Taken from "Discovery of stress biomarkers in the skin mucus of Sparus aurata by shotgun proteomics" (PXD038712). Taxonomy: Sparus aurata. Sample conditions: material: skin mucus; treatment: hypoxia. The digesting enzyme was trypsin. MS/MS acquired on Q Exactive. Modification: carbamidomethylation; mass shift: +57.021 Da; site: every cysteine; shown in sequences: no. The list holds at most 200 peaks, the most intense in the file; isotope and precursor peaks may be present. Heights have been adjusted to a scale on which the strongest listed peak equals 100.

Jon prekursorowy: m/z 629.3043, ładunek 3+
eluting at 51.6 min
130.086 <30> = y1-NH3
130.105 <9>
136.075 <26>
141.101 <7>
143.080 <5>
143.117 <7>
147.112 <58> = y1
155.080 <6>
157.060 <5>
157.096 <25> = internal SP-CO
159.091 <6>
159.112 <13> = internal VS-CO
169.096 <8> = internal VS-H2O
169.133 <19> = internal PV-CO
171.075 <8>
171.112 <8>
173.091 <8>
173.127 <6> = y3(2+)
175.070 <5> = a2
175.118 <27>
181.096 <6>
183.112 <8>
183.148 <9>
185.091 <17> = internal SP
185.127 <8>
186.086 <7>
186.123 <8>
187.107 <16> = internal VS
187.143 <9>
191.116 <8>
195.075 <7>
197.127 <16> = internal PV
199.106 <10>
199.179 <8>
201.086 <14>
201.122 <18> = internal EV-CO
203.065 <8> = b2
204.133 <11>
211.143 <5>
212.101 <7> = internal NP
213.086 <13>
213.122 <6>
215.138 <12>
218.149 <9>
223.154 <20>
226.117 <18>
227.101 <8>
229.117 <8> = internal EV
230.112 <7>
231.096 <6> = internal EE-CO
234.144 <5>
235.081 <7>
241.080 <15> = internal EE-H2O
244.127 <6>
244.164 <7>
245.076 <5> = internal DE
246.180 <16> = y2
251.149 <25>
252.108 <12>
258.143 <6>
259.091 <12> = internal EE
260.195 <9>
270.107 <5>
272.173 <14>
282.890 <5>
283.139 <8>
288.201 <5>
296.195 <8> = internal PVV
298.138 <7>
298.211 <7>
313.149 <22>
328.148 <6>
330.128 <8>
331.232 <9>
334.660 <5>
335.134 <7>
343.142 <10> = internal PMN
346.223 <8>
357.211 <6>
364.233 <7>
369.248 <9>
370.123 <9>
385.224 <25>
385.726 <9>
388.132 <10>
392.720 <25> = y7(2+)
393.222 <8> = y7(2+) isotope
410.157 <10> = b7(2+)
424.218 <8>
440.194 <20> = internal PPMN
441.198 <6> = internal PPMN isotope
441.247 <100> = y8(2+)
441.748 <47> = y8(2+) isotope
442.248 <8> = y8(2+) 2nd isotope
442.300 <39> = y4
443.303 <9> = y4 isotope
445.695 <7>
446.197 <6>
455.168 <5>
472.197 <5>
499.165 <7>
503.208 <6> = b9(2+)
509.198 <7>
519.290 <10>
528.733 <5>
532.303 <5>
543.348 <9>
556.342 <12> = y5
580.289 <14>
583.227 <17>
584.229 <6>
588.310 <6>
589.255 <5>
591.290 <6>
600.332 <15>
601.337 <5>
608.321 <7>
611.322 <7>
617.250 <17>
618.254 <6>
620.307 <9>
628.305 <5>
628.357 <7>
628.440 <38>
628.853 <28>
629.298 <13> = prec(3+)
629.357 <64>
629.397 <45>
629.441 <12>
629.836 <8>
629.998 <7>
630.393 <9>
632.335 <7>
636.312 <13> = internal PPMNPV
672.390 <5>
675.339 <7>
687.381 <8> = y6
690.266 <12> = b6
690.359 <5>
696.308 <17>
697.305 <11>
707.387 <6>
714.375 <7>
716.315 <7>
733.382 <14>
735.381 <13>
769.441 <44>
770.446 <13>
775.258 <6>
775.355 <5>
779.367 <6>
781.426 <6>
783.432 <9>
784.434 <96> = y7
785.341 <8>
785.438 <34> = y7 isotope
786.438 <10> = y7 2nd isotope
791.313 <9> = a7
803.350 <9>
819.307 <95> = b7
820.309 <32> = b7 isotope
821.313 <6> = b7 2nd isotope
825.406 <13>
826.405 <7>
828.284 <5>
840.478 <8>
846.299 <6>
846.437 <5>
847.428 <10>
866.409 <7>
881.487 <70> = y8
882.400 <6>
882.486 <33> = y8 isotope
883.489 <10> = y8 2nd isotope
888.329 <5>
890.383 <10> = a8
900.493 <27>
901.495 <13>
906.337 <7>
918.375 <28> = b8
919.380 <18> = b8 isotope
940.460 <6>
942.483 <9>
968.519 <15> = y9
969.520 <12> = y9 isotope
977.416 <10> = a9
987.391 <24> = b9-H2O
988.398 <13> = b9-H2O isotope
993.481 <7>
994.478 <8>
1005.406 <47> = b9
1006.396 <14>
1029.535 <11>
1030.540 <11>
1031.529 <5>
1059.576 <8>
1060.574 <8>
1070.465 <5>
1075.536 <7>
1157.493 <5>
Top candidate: SDSRDEEVSPPMNPVVK (near certain)
Molecular formula: C78H128N22O30S; Precursor error: +1.2 ppm; Matched intensity: 46%; From protein: cAMP-dependent protein kinase type I-alpha regulatory subunit (PRKAR1A, A0A671TZ19); Residues: 112-128; Measured neutral mass: 1884.891 Da; Order not fixed by the main ion series: S1-D2, S3-E6